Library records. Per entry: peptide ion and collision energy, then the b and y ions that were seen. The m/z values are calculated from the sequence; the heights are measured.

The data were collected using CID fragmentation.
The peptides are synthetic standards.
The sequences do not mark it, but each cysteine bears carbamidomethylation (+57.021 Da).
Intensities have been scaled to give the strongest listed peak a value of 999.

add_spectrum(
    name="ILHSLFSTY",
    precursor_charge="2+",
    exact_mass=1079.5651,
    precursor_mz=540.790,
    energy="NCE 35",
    peak_list=[(182.08,738,"y1"),(226.14,5,"b4(2+)"),(227.18,48,"b2"),(282.68,6,"b5(2+)"),(283.13,489,"y2"),(356.21,24,"b6(2+)"),(364.23,111,"b3"),(370.16,324,"y3"),(399.73,11,"b7(2+)"),(427.71,197,"y7(2+)"),(450.25,632,"b8(2+)"),(451.27,61,"b4"),(517.23,329,"y4"),(564.35,248,"b5"),(630.31,25,"y5"),(711.42,899,"b6"),(717.35,88,"y6"),(798.45,584,"b7"),(854.40,97,"y7"),(899.50,999,"b8"),(967.49,12,"y8")]
)

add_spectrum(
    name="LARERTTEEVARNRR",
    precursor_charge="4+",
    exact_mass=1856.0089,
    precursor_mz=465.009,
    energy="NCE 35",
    peak_list=[(149.09,1,"y3(3+)"),(166.11,4,"y2(2+)"),(171.12,3,"b3(2+)"),(175.12,392,"y1"),(185.13,35,"b2"),(201.13,26,"y4(3+)"),(209.46,4,"b5(3+)"),(223.14,15,"y3(2+)"),(224.81,13,"y5(3+)"),(235.64,14,"b4(2+)"),(257.83,13,"y6(3+)"),(300.84,13,"y7(3+)"),(301.19,13,"y4(2+)"),(313.69,285,"b5(2+)"),(331.22,31,"y2"),(336.70,12,"y5(2+)"),(341.23,83,"b3"),(343.86,15,"y8(3+)"),(364.21,73,"b6(2+)"),(377.54,299,"y9(3+)"),(386.24,297,"y6(2+)"),(411.22,98,"y10(3+)"),(414.74,42,"b7(2+)"),(419.56,72,"b11(3+)"),(470.27,105,"b4"),(471.59,195,"b12(3+)"),(479.26,209,"b8(2+)"),(506.27,112,"y12(3+)"),(515.28,163,"y8(2+)"),(543.78,999,"b9(2+)"),(558.30,30,"y13(3+)"),(565.80,136,"y9(2+)"),(593.31,211,"b10(2+)"),(601.36,25,"y4"),(616.33,173,"y10(2+)"),(626.37,9,"b5"),(628.83,68,"b11(2+)"),(694.38,7,"y11(2+)"),(706.88,25,"b12(2+)"),(727.42,10,"b6"),(758.90,1,"y12(2+)"),(763.91,66,"b13(2+)"),(828.47,8,"b7"),(841.96,2,"b14(2+)"),(957.51,14,"b8"),(1086.55,2,"b9")]
)

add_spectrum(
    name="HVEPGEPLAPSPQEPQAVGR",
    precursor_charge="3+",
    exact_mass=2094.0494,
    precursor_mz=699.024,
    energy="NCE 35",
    peak_list=[(232.12,70,"b4(2+)"),(232.14,70,"y2"),(237.13,3,"b2"),(314.18,13,"y6(2+)"),(325.15,4,"b6(2+)"),(331.21,18,"y3"),(366.18,18,"b3"),(373.68,55,"b7(2+)"),(378.70,3,"y7(2+)"),(402.25,8,"y4"),(430.22,78,"b8(2+)"),(442.73,3,"y8(2+)"),(463.23,2,"b4"),(465.74,110,"b9(2+)"),(491.26,216,"y9(2+)"),(514.26,11,"b10(2+)"),(520.25,8,"b5"),(530.30,3,"y5"),(534.78,6,"y10(2+)"),(557.78,14,"b11(2+)"),(583.30,999,"y11(2+)"),(606.31,9,"b12(2+)"),(618.82,92,"y12(2+)"),(627.36,68,"y6"),(649.29,186,"b6"),(670.34,27,"b13(2+)"),(675.36,5,"y13(2+)"),(723.89,211,"y14(2+)"),(734.86,64,"b14(2+)"),(746.35,7,"b7"),(756.40,23,"y7"),(783.38,3,"b15(2+)"),(788.41,3,"y15(2+)"),(816.92,3,"y16(2+)"),(847.41,16,"b16(2+)"),(859.43,97,"b8"),(865.45,23,"y17(2+)"),(882.93,34,"b17(2+)"),(884.46,21,"y8"),(929.97,5,"y18(2+)"),(930.47,475,"b9"),(932.47,638,"b18(2+)"),(960.98,10,"b19(2+)"),(979.50,1,"y19(2+)"),(981.51,63,"y9"),(1027.52,2,"b10"),(1068.54,12,"y10"),(1114.55,49,"b11"),(1165.60,137,"y11"),(1211.61,1,"b12"),(1236.63,6,"y12"),(1339.66,2,"b13"),(1349.72,1,"y13"),(1468.71,5,"b14")]
)

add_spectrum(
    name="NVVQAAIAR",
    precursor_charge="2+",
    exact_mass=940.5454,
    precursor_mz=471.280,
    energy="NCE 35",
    peak_list=[(175.12,28,"y1"),(214.12,344,"b2"),(246.16,78,"y2"),(251.16,2,"y5(2+)"),(313.19,261,"b3"),(315.19,8,"y6(2+)"),(359.24,89,"y3"),(364.72,130,"y7(2+)"),(414.26,19,"y8(2+)"),(430.28,115,"y4"),(441.25,62,"b4"),(501.31,149,"y5"),(512.28,70,"b5"),(583.32,56,"b6"),(629.37,401,"y6"),(696.40,61,"b7"),(728.44,999,"y7"),(767.44,21,"b8"),(827.51,1,"y8")]
)

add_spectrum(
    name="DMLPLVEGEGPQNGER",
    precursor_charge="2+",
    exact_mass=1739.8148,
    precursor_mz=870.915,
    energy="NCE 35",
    peak_list=[(247.07,4,"b2"),(304.16,2,"y2"),(360.16,16,"b3"),(361.18,19,"y3"),(443.70,1,"y8(2+)"),(457.21,8,"b4"),(472.22,2,"y9(2+)"),(475.23,20,"y4"),(536.74,3,"y10(2+)"),(570.30,22,"b5"),(586.27,7,"y11(2+)"),(603.28,2,"y5"),(642.81,5,"y12(2+)"),(669.36,110,"b6"),(691.34,999,"y13(2+)"),(700.34,110,"y6"),(747.88,167,"y14(2+)"),(757.36,207,"y7"),(798.41,108,"b7"),(813.40,8,"y15(2+)"),(855.43,25,"b8"),(886.40,36,"y8"),(943.42,217,"y9"),(984.47,118,"b9"),(1041.49,69,"b10"),(1072.47,226,"y10"),(1138.54,1,"b11"),(1171.53,67,"y11"),(1266.60,16,"b12"),(1284.62,11,"y12"),(1380.65,18,"b13"),(1381.67,111,"y13"),(1437.67,3,"b14"),(1494.75,1,"y14"),(1566.71,14,"b15")]
)

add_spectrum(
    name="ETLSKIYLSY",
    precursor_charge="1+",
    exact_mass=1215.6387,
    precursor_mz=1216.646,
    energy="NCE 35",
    peak_list=[(344.18,2,"b3"),(382.20,4,"y3"),(431.21,26,"b4"),(545.26,9,"y4"),(559.31,137,"b5"),(658.34,2,"y5"),(672.39,492,"b6"),(786.44,63,"y6"),(835.46,401,"b7"),(873.47,93,"y7"),(948.54,999,"b8"),(986.56,47,"y8"),(1035.57,987,"b9"),(1087.60,45,"y9")]
)

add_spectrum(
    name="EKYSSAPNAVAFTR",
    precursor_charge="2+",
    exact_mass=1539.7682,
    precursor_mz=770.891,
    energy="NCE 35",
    peak_list=[(258.14,47,"b2"),(276.17,38,"y2"),(382.18,6,"b7(2+)"),(389.71,5,"y7(2+)"),(421.21,153,"b3"),(423.24,84,"y3"),(438.24,15,"y8(2+)"),(439.21,13,"b8(2+)"),(474.72,17,"b9(2+)"),(494.27,181,"y4"),(508.24,62,"b4"),(517.27,2,"y10(2+)"),(524.26,13,"b10(2+)"),(593.34,66,"y5"),(595.27,64,"b5"),(633.31,19,"b12(2+)"),(642.32,48,"y12(2+)"),(664.38,77,"y6"),(666.31,149,"b6"),(706.37,135,"y13(2+)"),(763.36,83,"b7"),(778.42,11,"y7"),(875.47,999,"y8"),(877.41,45,"b8"),(946.51,321,"y9"),(948.44,27,"b9"),(1033.54,220,"y10"),(1047.51,51,"b10"),(1118.55,41,"b11"),(1120.57,391,"y11"),(1265.62,36,"b12"),(1283.64,325,"y12"),(1366.66,15,"b13"),(1411.73,7,"y13")]
)

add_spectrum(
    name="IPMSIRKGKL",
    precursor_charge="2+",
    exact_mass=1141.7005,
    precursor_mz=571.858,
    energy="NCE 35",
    peak_list=[(211.14,12,"b2"),(260.20,18,"y2"),(301.21,1,"y5(2+)"),(317.22,11,"y3"),(342.18,5,"b3"),(401.27,39,"y7(2+)"),(429.22,9,"b4"),(442.26,20,"b8(2+)"),(445.31,16,"y4"),(466.79,59,"y8(2+)"),(506.31,294,"b9(2+)"),(515.32,999,"y9(2+)"),(542.30,17,"b5"),(601.41,23,"y5"),(698.40,13,"b6"),(714.50,25,"y6"),(801.53,92,"y7"),(826.50,24,"b7"),(883.52,21,"b8"),(932.57,76,"y8"),(1011.61,6,"b9"),(1029.62,21,"y9")]
)

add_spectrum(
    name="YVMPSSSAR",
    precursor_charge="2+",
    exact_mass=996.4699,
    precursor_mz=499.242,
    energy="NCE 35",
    peak_list=[(175.12,234,"y1"),(246.16,32,"y2"),(254.13,21,"y5(2+)"),(263.14,481,"b2"),(333.19,26,"y3"),(368.18,543,"y7(2+)"),(394.18,371,"b3"),(420.22,85,"y4"),(491.23,961,"b4"),(507.25,45,"y5"),(578.26,37,"b5"),(604.30,999,"y6"),(665.30,23,"b6"),(735.35,681,"y7"),(752.33,24,"b7"),(823.37,131,"b8"),(834.41,5,"y8")]
)

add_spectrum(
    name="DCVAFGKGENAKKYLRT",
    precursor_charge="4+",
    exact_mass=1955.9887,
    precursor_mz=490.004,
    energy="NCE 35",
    peak_list=[(195.13,1,"y3(2+)"),(227.47,1,"y5(3+)"),(270.17,2,"y6(3+)"),(276.06,57,"b2"),(276.17,57,"y2"),(340.71,14,"y5(2+)"),(374.88,12,"y9(3+)"),(375.13,12,"b3"),(389.25,4,"y3"),(389.68,4,"b7(2+)"),(393.89,4,"y10(3+)"),(404.76,2,"y6(2+)"),(418.19,1,"b8(2+)"),(426.54,1,"b12(3+)"),(436.59,5,"y11(3+)"),(440.27,3,"y7(2+)"),(446.17,11,"b4"),(455.59,43,"y12(3+)"),(469.23,4,"b13(3+)"),(482.71,2,"b9(2+)"),(497.30,6,"y8(2+)"),(504.62,110,"y13(3+)"),(523.59,5,"b14(3+)"),(528.29,510,"y14(3+)"),(539.73,1,"b10(2+)"),(552.31,12,"y4"),(561.82,999,"y9(2+)"),(575.25,17,"b11(2+)"),(590.33,20,"y10(2+)"),(593.24,2,"b5"),(613.32,5,"b16(3+)"),(639.30,1,"b12(2+)"),(650.26,1,"b6"),(654.38,3,"y11(2+)"),(680.41,11,"y5"),(682.89,20,"y12(2+)"),(703.35,1,"b13(2+)"),(756.42,12,"y13(2+)"),(778.36,1,"b7"),(784.88,1,"b14(2+)"),(791.94,2,"y14(2+)"),(808.50,1,"y6"),(835.38,1,"b8"),(841.42,1,"b15(2+)"),(841.47,1,"y15(2+)"),(879.54,1,"y7"),(964.42,1,"b9"),(993.58,1,"y8"),(1078.46,1,"b10"),(1149.50,1,"b11"),(1179.65,1,"y10")]
)

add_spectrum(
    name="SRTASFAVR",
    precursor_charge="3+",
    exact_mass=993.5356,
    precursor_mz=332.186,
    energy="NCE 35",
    peak_list=[(122.57,1,"b2(2+)"),(137.60,10,"y2(2+)"),(173.10,170,"b3(2+)"),(173.12,170,"y3(2+)"),(175.12,93,"y1"),(208.62,47,"b4(2+)"),(244.14,11,"b2"),(246.65,346,"y4(2+)"),(252.13,140,"b5(2+)"),(274.19,435,"y2"),(290.17,131,"y5(2+)"),(325.67,191,"b6(2+)"),(325.68,191,"y6(2+)"),(345.19,999,"b3"),(345.22,999,"y3"),(361.19,520,"b7(2+)"),(376.21,14,"y7(2+)"),(410.72,95,"b8(2+)"),(416.23,186,"b4"),(454.26,5,"y8(2+)"),(492.29,239,"y4"),(503.26,275,"b5"),(579.32,55,"y5"),(650.33,93,"b6"),(650.36,93,"y6"),(721.36,2,"b7")]
)